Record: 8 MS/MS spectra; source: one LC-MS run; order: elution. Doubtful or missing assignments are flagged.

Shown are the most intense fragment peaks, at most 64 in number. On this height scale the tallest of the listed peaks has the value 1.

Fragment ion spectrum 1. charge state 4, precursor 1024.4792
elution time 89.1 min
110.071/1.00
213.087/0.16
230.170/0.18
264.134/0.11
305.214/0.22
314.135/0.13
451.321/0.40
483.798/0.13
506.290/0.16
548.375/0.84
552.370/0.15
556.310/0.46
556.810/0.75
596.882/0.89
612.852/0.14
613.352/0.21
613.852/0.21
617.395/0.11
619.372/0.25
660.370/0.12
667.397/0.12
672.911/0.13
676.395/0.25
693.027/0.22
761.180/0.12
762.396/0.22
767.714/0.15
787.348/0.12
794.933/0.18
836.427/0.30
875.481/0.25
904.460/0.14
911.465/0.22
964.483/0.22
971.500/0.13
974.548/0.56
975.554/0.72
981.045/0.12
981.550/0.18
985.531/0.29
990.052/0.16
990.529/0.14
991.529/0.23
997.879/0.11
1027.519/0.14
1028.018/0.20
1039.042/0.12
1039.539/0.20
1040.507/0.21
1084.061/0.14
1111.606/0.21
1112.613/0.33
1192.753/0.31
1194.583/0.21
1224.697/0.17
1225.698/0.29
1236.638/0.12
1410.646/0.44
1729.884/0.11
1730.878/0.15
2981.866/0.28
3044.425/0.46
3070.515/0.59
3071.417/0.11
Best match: [+304.2071]-GGSLGC[+57.0215]QTETDPDTQS[+79.9663]PPYMGATS[+79.9663]PPK[+304.2071]DK[+304.2071]
Reliability: 65%
Alternative assignments: [+304.2071]-GGSLGC[+57.0215]QTETDPDTQS[+79.9663]PPYMGAT[+79.9663]SPPK[+304.2071]DK[+304.2071], 15%; [+304.2071]-GGSLGC[+57.0215]QTETDPDT[+79.9663]QSPPYMGATS[+79.9663]PPK[+304.2071]DK[+304.2071], 10%
Same sequence; the site is what is uncertain.
Ions assigned (best match):
110.071/1.00 = unassigned
213.087/0.16 = unassigned
230.170/0.18 = unassigned
264.134/0.11 = unassigned
305.214/0.22 = tag ion
314.135/0.13 = TDP internal
451.321/0.40 = y1
483.798/0.13 = unassigned
506.290/0.16 = b3
548.375/0.84 = unassigned
552.370/0.15 = unassigned
556.310/0.46 = unassigned
556.810/0.75 = unassigned
596.882/0.89 = y5^2+
612.852/0.14 = unassigned
613.352/0.21 = unassigned
613.852/0.21 = unassigned
617.395/0.11 = unassigned
619.372/0.25 = b4
660.370/0.12 = unassigned
667.397/0.12 = unassigned
672.911/0.13 = unassigned
676.395/0.25 = b5
693.027/0.22 = y13^3+
761.180/0.12 = unassigned
762.396/0.22 = unassigned
767.714/0.15 = unassigned
787.348/0.12 = unassigned
794.933/0.18 = y9^2+
836.427/0.30 = b6
875.481/0.25 = unassigned
904.460/0.14 = unassigned
911.465/0.22 = unassigned
964.483/0.22 = b7
971.500/0.13 = unassigned
974.548/0.56 = unassigned
975.554/0.72 = unassigned
981.045/0.12 = unassigned
981.550/0.18 = unassigned
985.531/0.29 = unassigned
990.052/0.16 = y13-H3PO4^2+
990.529/0.14 = unassigned
991.529/0.23 = unassigned
997.879/0.11 = unassigned
1027.519/0.14 = unassigned
1028.018/0.20 = unassigned
1039.042/0.12 = y13^2+
1039.539/0.20 = y13^2+ iso1
1040.507/0.21 = unassigned
1084.061/0.14 = unassigned
1111.606/0.21 = unassigned
1112.613/0.33 = unassigned
1192.753/0.31 = y5
1194.583/0.21 = b9
1224.697/0.17 = unassigned
1225.698/0.29 = unassigned
1236.638/0.12 = unassigned
1410.646/0.44 = b11
1729.884/0.11 = unassigned
1730.878/0.15 = unassigned
2981.866/0.28 = unassigned
3044.425/0.46 = unassigned
3070.515/0.59 = unassigned
3071.417/0.11 = unassigned

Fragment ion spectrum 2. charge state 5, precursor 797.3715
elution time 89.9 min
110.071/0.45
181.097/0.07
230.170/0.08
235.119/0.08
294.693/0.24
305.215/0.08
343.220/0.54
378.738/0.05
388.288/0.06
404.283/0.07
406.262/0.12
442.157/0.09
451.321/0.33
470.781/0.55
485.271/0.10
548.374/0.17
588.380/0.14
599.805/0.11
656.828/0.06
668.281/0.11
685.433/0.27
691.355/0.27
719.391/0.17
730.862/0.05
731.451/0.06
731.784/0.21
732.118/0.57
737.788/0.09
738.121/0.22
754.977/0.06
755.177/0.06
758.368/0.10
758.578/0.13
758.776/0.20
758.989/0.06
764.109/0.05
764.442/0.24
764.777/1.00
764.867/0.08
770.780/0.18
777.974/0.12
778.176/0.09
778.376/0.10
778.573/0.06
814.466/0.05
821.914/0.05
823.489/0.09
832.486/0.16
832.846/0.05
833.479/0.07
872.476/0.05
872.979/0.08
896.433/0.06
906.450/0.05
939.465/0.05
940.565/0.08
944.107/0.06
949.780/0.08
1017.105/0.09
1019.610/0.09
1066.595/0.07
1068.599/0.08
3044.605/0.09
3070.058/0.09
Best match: [+304.2071]-TPSELHNDNFS[+79.9663]LS[+79.9663]TIAEGSHPNDDPSAPHK[+304.2071]
Reliability: 50%
Alternative assignments: [+304.2071]-TPSELHNDNFS[+79.9663]LST[+79.9663]IAEGSHPNDDPSAPHK[+304.2071], 30%; [+304.2071]-TPSELHNDNFS[+79.9663]LSTIAEGS[+79.9663]HPNDDPSAPHK[+304.2071], 5%
Same sequence; the site is what is uncertain.
Ions assigned (best match):
110.071/0.45 = H immonium
181.097/0.07 = unassigned
230.170/0.08 = unassigned
235.119/0.08 = HP internal
294.693/0.24 = y2^2+
305.215/0.08 = tag ion
343.220/0.54 = y3^2+
378.738/0.05 = y4^2+
388.288/0.06 = unassigned
404.283/0.07 = unassigned
406.262/0.12 = b1
442.157/0.09 = PNDD internal
451.321/0.33 = y1
470.781/0.55 = y6^2+
485.271/0.10 = b6^2+
548.374/0.17 = unassigned
588.380/0.14 = y2
599.805/0.11 = b8^2+
656.828/0.06 = b9^2+
668.281/0.11 = unassigned
685.433/0.27 = y3
691.355/0.27 = y10^2+
719.391/0.17 = b4
730.862/0.05 = unassigned
731.451/0.06 = unassigned
731.784/0.21 = unassigned
732.118/0.57 = unassigned
737.788/0.09 = unassigned
738.121/0.22 = unassigned
754.977/0.06 = unassigned
755.177/0.06 = unassigned
758.368/0.10 = unassigned
758.578/0.13 = unassigned
758.776/0.20 = unassigned
758.989/0.06 = unassigned
764.109/0.05 = unassigned
764.442/0.24 = unassigned
764.777/1.00 = unassigned
764.867/0.08 = b11-H3PO4^2+
770.780/0.18 = unassigned
777.974/0.12 = unassigned
778.176/0.09 = unassigned
778.376/0.10 = unassigned
778.573/0.06 = unassigned
814.466/0.05 = b5-H2O
821.914/0.05 = unassigned
823.489/0.09 = unassigned
832.486/0.16 = unassigned
832.846/0.05 = unassigned
833.479/0.07 = unassigned
872.476/0.05 = unassigned
872.979/0.08 = unassigned
896.433/0.06 = y14^2+
906.450/0.05 = unassigned
939.465/0.05 = unassigned
940.565/0.08 = unassigned
944.107/0.06 = unassigned
949.780/0.08 = unassigned
1017.105/0.09 = unassigned
1019.610/0.09 = unassigned
1066.595/0.07 = unassigned
1068.599/0.08 = unassigned
3044.605/0.09 = unassigned
3070.058/0.09 = unassigned

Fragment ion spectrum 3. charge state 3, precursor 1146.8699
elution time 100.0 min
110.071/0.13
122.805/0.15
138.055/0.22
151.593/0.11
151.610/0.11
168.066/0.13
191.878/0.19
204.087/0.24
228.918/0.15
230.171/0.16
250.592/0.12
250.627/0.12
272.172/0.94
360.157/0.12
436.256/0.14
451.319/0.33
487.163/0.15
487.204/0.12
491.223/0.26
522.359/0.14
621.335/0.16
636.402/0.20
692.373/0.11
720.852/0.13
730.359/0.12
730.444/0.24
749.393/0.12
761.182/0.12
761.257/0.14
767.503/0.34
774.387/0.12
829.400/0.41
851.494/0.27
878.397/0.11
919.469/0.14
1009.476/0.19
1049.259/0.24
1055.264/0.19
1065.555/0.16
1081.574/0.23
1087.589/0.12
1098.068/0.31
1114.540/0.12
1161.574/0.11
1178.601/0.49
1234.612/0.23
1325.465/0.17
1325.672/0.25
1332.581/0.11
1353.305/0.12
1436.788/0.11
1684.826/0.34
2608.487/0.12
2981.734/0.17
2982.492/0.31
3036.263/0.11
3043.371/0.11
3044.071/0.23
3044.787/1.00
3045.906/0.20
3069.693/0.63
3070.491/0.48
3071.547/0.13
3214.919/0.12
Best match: [+304.2071]-MGQAGS[+79.9663]TISNSHAQPFDFPDDSQNAK[+304.2071]
Reliability: 50%
Alternative assignments: [+304.2071]-MGQAGST[+79.9663]ISNSHAQPFDFPDDSQNAK[+304.2071], 25%; [+304.2071]-MGQAGSTIS[+79.9663]NSHAQPFDFPDDSQNAK[+304.2071], 10%; [+304.2071]-MGQAGSTISNS[+79.9663]HAQPFDFPDDSQNAK[+304.2071], 10%
Same sequence; the site is what is uncertain.
Ions assigned (best match):
110.071/0.13 = H immonium
122.805/0.15 = unassigned
138.055/0.22 = unassigned
151.593/0.11 = unassigned
151.610/0.11 = unassigned
168.066/0.13 = unassigned
191.878/0.19 = unassigned
204.087/0.24 = unassigned
228.918/0.15 = unassigned
230.171/0.16 = unassigned
250.592/0.12 = unassigned
250.627/0.12 = unassigned
272.172/0.94 = unassigned
360.157/0.12 = PFD internal
436.256/0.14 = b1
451.319/0.33 = y1
487.163/0.15 = unassigned
487.204/0.12 = unassigned
491.223/0.26 = unassigned
522.359/0.14 = y2
621.335/0.16 = b3
636.402/0.20 = y3
692.373/0.11 = b4
720.852/0.13 = y10^2+
730.359/0.12 = unassigned
730.444/0.24 = unassigned
749.393/0.12 = b5
761.182/0.12 = unassigned
761.257/0.14 = unassigned
767.503/0.34 = unassigned
774.387/0.12 = unassigned
829.400/0.41 = unassigned
851.494/0.27 = y5
878.397/0.11 = unassigned
919.469/0.14 = b7-H3PO4
1009.476/0.19 = unassigned
1049.259/0.24 = unassigned
1055.264/0.19 = unassigned
1065.555/0.16 = unassigned
1081.574/0.23 = unassigned
1087.589/0.12 = unassigned
1098.068/0.31 = unassigned
1114.540/0.12 = unassigned
1161.574/0.11 = y8-NH3
1178.601/0.49 = y8
1234.612/0.23 = unassigned
1325.465/0.17 = unassigned
1325.672/0.25 = y9
1332.581/0.11 = unassigned
1353.305/0.12 = unassigned
1436.788/0.11 = unassigned
1684.826/0.34 = y12
2608.487/0.12 = unassigned
2981.734/0.17 = unassigned
2982.492/0.31 = unassigned
3036.263/0.11 = unassigned
3043.371/0.11 = unassigned
3044.071/0.23 = unassigned
3044.787/1.00 = unassigned
3045.906/0.20 = unassigned
3069.693/0.63 = unassigned
3070.491/0.48 = unassigned
3071.547/0.13 = unassigned
3214.919/0.12 = unassigned

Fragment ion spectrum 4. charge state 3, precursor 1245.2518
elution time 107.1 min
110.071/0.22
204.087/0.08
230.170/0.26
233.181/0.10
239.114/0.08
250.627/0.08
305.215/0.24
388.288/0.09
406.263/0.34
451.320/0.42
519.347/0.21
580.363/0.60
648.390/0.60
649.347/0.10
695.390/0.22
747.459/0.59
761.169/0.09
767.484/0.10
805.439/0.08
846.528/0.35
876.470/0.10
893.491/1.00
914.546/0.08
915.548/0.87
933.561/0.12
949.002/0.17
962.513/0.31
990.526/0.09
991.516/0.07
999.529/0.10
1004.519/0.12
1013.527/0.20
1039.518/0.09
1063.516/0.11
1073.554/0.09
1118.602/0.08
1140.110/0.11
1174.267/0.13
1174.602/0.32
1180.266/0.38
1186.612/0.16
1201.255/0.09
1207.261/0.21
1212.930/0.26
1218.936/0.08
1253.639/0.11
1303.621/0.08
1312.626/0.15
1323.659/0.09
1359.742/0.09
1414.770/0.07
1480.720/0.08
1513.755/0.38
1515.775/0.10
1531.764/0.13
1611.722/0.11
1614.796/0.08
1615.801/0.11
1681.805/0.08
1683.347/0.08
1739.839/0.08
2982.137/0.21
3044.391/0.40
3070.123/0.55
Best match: [+304.2071]-TLEVVS[+79.9663]PSQSVTGSAGHTPYYQS[+79.9663]PTDEK[+304.2071]
Reliability: 90%
Molecular formula: C144[13C]14H249N35[15N]4O60P2; Monoisotopic mass: 3732.7458 Da; Intensity explained: 55%
Ions assigned:
110.071/0.22 = H immonium
204.087/0.08 = unassigned
230.170/0.26 = unassigned
233.181/0.10 = unassigned
239.114/0.08 = HT internal
250.627/0.08 = unassigned
305.215/0.24 = tag ion
388.288/0.09 = unassigned
406.263/0.34 = b1
451.320/0.42 = y1
519.347/0.21 = b2
580.363/0.60 = y2
648.390/0.60 = b3
649.347/0.10 = unassigned
695.390/0.22 = y3
747.459/0.59 = b4
761.169/0.09 = unassigned
767.484/0.10 = unassigned
805.439/0.08 = unassigned
846.528/0.35 = b5
876.470/0.10 = y5-NH3
893.491/1.00 = y5
914.546/0.08 = unassigned
915.548/0.87 = b6-H3PO4
933.561/0.12 = unassigned
949.002/0.17 = unassigned
962.513/0.31 = y6-H3PO4
990.526/0.09 = unassigned
991.516/0.07 = unassigned
999.529/0.10 = unassigned
1004.519/0.12 = unassigned
1013.527/0.20 = b6
1039.518/0.09 = unassigned
1063.516/0.11 = unassigned
1073.554/0.09 = unassigned
1118.602/0.08 = unassigned
1140.110/0.11 = unassigned
1174.267/0.13 = unassigned
1174.602/0.32 = unassigned
1180.266/0.38 = unassigned
1186.612/0.16 = unassigned
1201.255/0.09 = unassigned
1207.261/0.21 = unassigned
1212.930/0.26 = unassigned
1218.936/0.08 = unassigned
1253.639/0.11 = y8-H3PO4
1303.621/0.08 = unassigned
1312.626/0.15 = unassigned
1323.659/0.09 = unassigned
1359.742/0.09 = unassigned
1414.770/0.07 = unassigned
1480.720/0.08 = unassigned
1513.755/0.38 = y10-H3PO4
1515.775/0.10 = unassigned
1531.764/0.13 = unassigned
1611.722/0.11 = y10
1614.796/0.08 = y11-H3PO4
1615.801/0.11 = y11-H3PO4 iso1
1681.805/0.08 = unassigned
1683.347/0.08 = unassigned
1739.839/0.08 = b14-NH3
2982.137/0.21 = unassigned
3044.391/0.40 = unassigned
3070.123/0.55 = unassigned

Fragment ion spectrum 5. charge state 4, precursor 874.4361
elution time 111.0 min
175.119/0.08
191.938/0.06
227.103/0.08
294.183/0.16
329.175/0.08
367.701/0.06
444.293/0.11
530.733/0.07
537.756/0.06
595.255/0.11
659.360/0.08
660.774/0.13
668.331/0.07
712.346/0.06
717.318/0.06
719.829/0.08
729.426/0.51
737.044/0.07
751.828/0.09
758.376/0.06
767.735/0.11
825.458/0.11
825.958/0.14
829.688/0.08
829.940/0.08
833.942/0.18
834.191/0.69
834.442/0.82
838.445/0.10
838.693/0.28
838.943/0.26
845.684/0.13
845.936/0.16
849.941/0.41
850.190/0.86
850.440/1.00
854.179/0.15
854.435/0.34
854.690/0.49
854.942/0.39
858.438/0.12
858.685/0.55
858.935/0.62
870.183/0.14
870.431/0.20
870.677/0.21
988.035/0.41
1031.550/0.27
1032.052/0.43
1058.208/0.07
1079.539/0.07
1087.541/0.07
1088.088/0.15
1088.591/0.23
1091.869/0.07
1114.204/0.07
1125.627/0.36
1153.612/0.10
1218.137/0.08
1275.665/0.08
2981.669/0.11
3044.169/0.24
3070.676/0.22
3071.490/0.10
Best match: [+304.2071]-RGS[+79.9663]M[+15.9949]NNEMLSPEVGPVRDPLADGVEVLGR
Reliability: 90%
Molecular formula: C137[13C]7H242N41[15N]2O51PS2; Monoisotopic mass: 3493.7019 Da; Intensity explained: 48%
Ions assigned:
175.119/0.08 = y1
191.938/0.06 = unassigned
227.103/0.08 = unassigned
294.183/0.16 = b3-H3PO4^2+
329.175/0.08 = unassigned
367.701/0.06 = b4-H3PO4^2+
444.293/0.11 = y4
530.733/0.07 = b6^2+
537.756/0.06 = unassigned
595.255/0.11 = b7^2+
659.360/0.08 = unassigned
660.774/0.13 = b8^2+
668.331/0.07 = b9-H3PO4^2+
712.346/0.06 = unassigned
717.318/0.06 = b9^2+
719.829/0.08 = unassigned
729.426/0.51 = y7
737.044/0.07 = unassigned
751.828/0.09 = b10-H2O^2+
758.376/0.06 = unassigned
767.735/0.11 = unassigned
825.458/0.11 = y16^2+
825.958/0.14 = y16^2+ iso1
829.688/0.08 = unassigned
829.940/0.08 = unassigned
833.942/0.18 = unassigned
834.191/0.69 = unassigned
834.442/0.82 = unassigned
838.445/0.10 = unassigned
838.693/0.28 = unassigned
838.943/0.26 = unassigned
845.684/0.13 = unassigned
845.936/0.16 = unassigned
849.941/0.41 = precursor-H3PO4^4+
850.190/0.86 = precursor-H3PO4^4+ iso1
850.440/1.00 = y24^3+
854.179/0.15 = unassigned
854.435/0.34 = unassigned
854.690/0.49 = unassigned
854.942/0.39 = unassigned
858.438/0.12 = precursor-CH4SO^4+
858.685/0.55 = unassigned
858.935/0.62 = unassigned
870.183/0.14 = precursor-NH3^4+
870.431/0.20 = precursor-NH3^4+ iso1
870.677/0.21 = precursor-NH3^4+ iso2
988.035/0.41 = y19^2+
1031.550/0.27 = y20^2+
1032.052/0.43 = y20^2+ iso1
1058.208/0.07 = unassigned
1079.539/0.07 = unassigned
1087.541/0.07 = unassigned
1088.088/0.15 = y21^2+
1088.591/0.23 = y21^2+ iso1
1091.869/0.07 = unassigned
1114.204/0.07 = unassigned
1125.627/0.36 = y11
1153.612/0.10 = y22^2+
1218.137/0.08 = y23^2+
1275.665/0.08 = unassigned
2981.669/0.11 = unassigned
3044.169/0.24 = unassigned
3070.676/0.22 = unassigned
3071.490/0.10 = unassigned

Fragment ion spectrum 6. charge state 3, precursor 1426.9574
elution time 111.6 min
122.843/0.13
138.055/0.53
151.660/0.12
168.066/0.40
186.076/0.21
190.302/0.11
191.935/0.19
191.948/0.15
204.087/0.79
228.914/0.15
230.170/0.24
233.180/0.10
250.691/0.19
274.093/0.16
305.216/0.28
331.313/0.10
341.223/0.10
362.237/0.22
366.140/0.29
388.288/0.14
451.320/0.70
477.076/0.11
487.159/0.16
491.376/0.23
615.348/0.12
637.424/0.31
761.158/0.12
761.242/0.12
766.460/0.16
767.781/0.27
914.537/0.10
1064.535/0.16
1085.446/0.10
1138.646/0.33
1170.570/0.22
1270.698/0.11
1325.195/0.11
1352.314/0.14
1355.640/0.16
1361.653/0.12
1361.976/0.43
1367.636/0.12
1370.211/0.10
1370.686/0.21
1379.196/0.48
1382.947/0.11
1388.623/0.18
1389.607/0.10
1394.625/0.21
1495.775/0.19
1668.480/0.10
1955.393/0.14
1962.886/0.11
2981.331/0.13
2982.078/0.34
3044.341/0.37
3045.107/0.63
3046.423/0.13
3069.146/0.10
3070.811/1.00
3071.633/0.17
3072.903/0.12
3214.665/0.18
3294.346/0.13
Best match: [+304.2071]-GPSS[+79.9663]QEDESGGLEDS[+79.9663]PDRGAC[+57.0215]STPEMPQFESVK[+304.2071]
Reliability: 40%
Alternative assignments: [+304.2071]-GPS[+79.9663]SQEDESGGLEDS[+79.9663]PDRGAC[+57.0215]STPEMPQFESVK[+304.2071], 30%; [+304.2071]-GPSS[+79.9663]QEDES[+79.9663]GGLEDSPDRGAC[+57.0215]STPEMPQFESVK[+304.2071], 10%; [+304.2071]-GPS[+79.9663]SQEDES[+79.9663]GGLEDSPDRGAC[+57.0215]STPEMPQFESVK[+304.2071], 5%
Same sequence; the site is what is uncertain.
Ions assigned (best match):
122.843/0.13 = unassigned
138.055/0.53 = unassigned
151.660/0.12 = unassigned
168.066/0.40 = unassigned
186.076/0.21 = unassigned
190.302/0.11 = unassigned
191.935/0.19 = unassigned
191.948/0.15 = unassigned
204.087/0.79 = unassigned
228.914/0.15 = unassigned
230.170/0.24 = unassigned
233.180/0.10 = unassigned
250.691/0.19 = unassigned
274.093/0.16 = unassigned
305.216/0.28 = tag ion
331.313/0.10 = unassigned
341.223/0.10 = unassigned
362.237/0.22 = b1
366.140/0.29 = unassigned
388.288/0.14 = unassigned
451.320/0.70 = y1
477.076/0.11 = unassigned
487.159/0.16 = unassigned
491.376/0.23 = unassigned
615.348/0.12 = b4-H3PO4
637.424/0.31 = y3
761.158/0.12 = unassigned
761.242/0.12 = unassigned
766.460/0.16 = y4
767.781/0.27 = unassigned
914.537/0.10 = unassigned
1064.535/0.16 = y16^2+
1085.446/0.10 = b7
1138.646/0.33 = y7
1170.570/0.22 = y18^2+
1270.698/0.11 = unassigned
1325.195/0.11 = unassigned
1352.314/0.14 = unassigned
1355.640/0.16 = unassigned
1361.653/0.12 = unassigned
1361.976/0.43 = unassigned
1367.636/0.12 = unassigned
1370.211/0.10 = unassigned
1370.686/0.21 = unassigned
1379.196/0.48 = unassigned
1382.947/0.11 = unassigned
1388.623/0.18 = unassigned
1389.607/0.10 = unassigned
1394.625/0.21 = unassigned
1495.775/0.19 = y10
1668.480/0.10 = unassigned
1955.393/0.14 = unassigned
1962.886/0.11 = unassigned
2981.331/0.13 = unassigned
2982.078/0.34 = unassigned
3044.341/0.37 = unassigned
3045.107/0.63 = unassigned
3046.423/0.13 = unassigned
3069.146/0.10 = unassigned
3070.811/1.00 = unassigned
3071.633/0.17 = unassigned
3072.903/0.12 = unassigned
3214.665/0.18 = unassigned
3294.346/0.13 = unassigned

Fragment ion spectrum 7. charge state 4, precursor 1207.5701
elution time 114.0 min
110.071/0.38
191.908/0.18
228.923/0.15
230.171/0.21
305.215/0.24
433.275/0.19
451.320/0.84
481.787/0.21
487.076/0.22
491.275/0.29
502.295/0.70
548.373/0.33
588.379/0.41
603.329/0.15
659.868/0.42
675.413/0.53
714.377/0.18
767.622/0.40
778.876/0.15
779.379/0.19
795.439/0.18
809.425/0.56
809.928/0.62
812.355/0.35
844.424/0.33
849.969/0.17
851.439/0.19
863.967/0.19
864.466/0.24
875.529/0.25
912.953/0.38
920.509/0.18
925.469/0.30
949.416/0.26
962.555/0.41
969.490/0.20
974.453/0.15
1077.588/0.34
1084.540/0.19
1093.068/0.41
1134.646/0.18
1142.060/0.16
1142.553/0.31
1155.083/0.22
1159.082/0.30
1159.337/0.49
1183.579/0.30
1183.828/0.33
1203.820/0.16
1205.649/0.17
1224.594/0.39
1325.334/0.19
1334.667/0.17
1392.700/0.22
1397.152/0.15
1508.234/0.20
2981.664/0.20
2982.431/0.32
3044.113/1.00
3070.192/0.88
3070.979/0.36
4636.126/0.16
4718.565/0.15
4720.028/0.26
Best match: [+304.2071]-QS[+79.9663]PDHPTLGASVLHITENGPTEVDYS[+79.9663]PSDIQDSSLSHK[+304.2071]
Reliability: 98%
Molecular formula: C189[13C]14H320N50[15N]4O77P2; Monoisotopic mass: 4826.2611 Da; Intensity explained: 54%
Ions assigned:
110.071/0.38 = H immonium
191.908/0.18 = unassigned
228.923/0.15 = unassigned
230.171/0.21 = unassigned
305.215/0.24 = tag ion
433.275/0.19 = b1
451.320/0.84 = y1
481.787/0.21 = y6^2+
487.076/0.22 = unassigned
491.275/0.29 = unassigned
502.295/0.70 = b2-H3PO4
548.373/0.33 = unassigned
588.379/0.41 = y2
603.329/0.15 = y8^2+
659.868/0.42 = y9^2+
675.413/0.53 = y3
714.377/0.18 = b4-H3PO4
767.622/0.40 = unassigned
778.876/0.15 = b12-H2O^2+
779.379/0.19 = b12-H2O^2+ iso1
795.439/0.18 = b13-H3PO4^2+
809.425/0.56 = y12^2+
809.928/0.62 = y12^2+ iso1
812.355/0.35 = b4
844.424/0.33 = b13^2+
849.969/0.17 = unassigned
851.439/0.19 = b5-H3PO4
863.967/0.19 = b14-H3PO4^2+
864.466/0.24 = b14-H3PO4^2+ iso1
875.529/0.25 = y5
912.953/0.38 = b14^2+
920.509/0.18 = b15-H3PO4^2+
925.469/0.30 = y14-H3PO4^2+
949.416/0.26 = b5
962.555/0.41 = y6
969.490/0.20 = b15^2+
974.453/0.15 = y14^2+
1077.588/0.34 = y7
1084.540/0.19 = b17^2+
1093.068/0.41 = unassigned
1134.646/0.18 = unassigned
1142.060/0.16 = unassigned
1142.553/0.31 = unassigned
1155.083/0.22 = unassigned
1159.082/0.30 = unassigned
1159.337/0.49 = unassigned
1183.579/0.30 = unassigned
1183.828/0.33 = unassigned
1203.820/0.16 = unassigned
1205.649/0.17 = y8
1224.594/0.39 = y20-H3PO4^2+
1325.334/0.19 = unassigned
1334.667/0.17 = unassigned
1392.700/0.22 = unassigned
1397.152/0.15 = unassigned
1508.234/0.20 = unassigned
2981.664/0.20 = unassigned
2982.431/0.32 = unassigned
3044.113/1.00 = unassigned
3070.192/0.88 = unassigned
3070.979/0.36 = unassigned
4636.126/0.16 = unassigned
4718.565/0.15 = unassigned
4720.028/0.26 = unassigned

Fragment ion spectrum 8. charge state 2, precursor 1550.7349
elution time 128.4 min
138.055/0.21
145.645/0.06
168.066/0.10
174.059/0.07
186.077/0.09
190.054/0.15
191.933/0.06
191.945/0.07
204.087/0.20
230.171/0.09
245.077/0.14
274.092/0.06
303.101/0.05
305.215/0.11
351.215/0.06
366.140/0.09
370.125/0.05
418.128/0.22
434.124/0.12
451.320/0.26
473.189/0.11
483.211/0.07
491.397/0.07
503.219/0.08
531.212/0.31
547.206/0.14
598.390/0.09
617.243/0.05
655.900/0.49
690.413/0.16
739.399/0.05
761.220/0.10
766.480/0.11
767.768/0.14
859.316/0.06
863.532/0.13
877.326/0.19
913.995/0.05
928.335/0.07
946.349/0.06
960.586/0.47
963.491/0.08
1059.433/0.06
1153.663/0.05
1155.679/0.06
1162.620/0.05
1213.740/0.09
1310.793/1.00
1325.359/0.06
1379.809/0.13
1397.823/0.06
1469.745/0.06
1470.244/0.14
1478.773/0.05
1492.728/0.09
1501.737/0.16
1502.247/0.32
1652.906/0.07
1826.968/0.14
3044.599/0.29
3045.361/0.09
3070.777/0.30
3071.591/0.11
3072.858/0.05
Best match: [+42.0106]-M[+15.9949]EDIDQSSLVSSSADS[+79.9663]PPRPPPAFK[+304.2071]
Reliability: 99%
Molecular formula: C124[13C]7H208N31[15N]2O49PS; Monoisotopic mass: 3099.4433 Da; Intensity explained: 48%
Ions assigned:
138.055/0.21 = unassigned
145.645/0.06 = unassigned
168.066/0.10 = unassigned
174.059/0.07 = unassigned
186.077/0.09 = unassigned
190.054/0.15 = b1
191.933/0.06 = unassigned
191.945/0.07 = unassigned
204.087/0.20 = unassigned
230.171/0.09 = unassigned
245.077/0.14 = unassigned
274.092/0.06 = unassigned
303.101/0.05 = unassigned
305.215/0.11 = tag ion
351.215/0.06 = PPR internal
366.140/0.09 = unassigned
370.125/0.05 = b3-CH4SO
418.128/0.22 = unassigned
434.124/0.12 = b3
451.320/0.26 = y1
473.189/0.11 = EDID internal
483.211/0.07 = b4-CH4SO
491.397/0.07 = unassigned
503.219/0.08 = unassigned
531.212/0.31 = unassigned
547.206/0.14 = b4
598.390/0.09 = y2
617.243/0.05 = unassigned
655.900/0.49 = unassigned
690.413/0.16 = unassigned
739.399/0.05 = unassigned
761.220/0.10 = unassigned
766.480/0.11 = y4
767.768/0.14 = unassigned
859.316/0.06 = b7-H2O
863.532/0.13 = y5
877.326/0.19 = b7
913.995/0.05 = y15-H3PO4^2+
928.335/0.07 = unassigned
946.349/0.06 = b8-H2O
960.586/0.47 = y6
963.491/0.08 = unassigned
1059.433/0.06 = b9-H2O
1153.663/0.05 = unassigned
1155.679/0.06 = unassigned
1162.620/0.05 = unassigned
1213.740/0.09 = y8
1310.793/1.00 = y9
1325.359/0.06 = unassigned
1379.809/0.13 = y10-H3PO4
1397.823/0.06 = unassigned
1469.745/0.06 = unassigned
1470.244/0.14 = unassigned
1478.773/0.05 = unassigned
1492.728/0.09 = unassigned
1501.737/0.16 = precursor-H3PO4^2+
1502.247/0.32 = precursor-H3PO4^2+ iso1
1652.906/0.07 = y13-H3PO4
1826.968/0.14 = y15-H3PO4
3044.599/0.29 = unassigned
3045.361/0.09 = unassigned
3070.777/0.30 = unassigned
3071.591/0.11 = unassigned
3072.858/0.05 = unassigned

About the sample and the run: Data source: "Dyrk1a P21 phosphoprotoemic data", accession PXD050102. The biological source of the sample is Mus musculus. Conditions of this sample: material: whole brain; time: postnatal day 21; extract: phosphopeptide immunoaffinity enrichment. Proteolysis: trypsin. Fragment spectra were generated by HCD and measured on Orbitrap Fusion.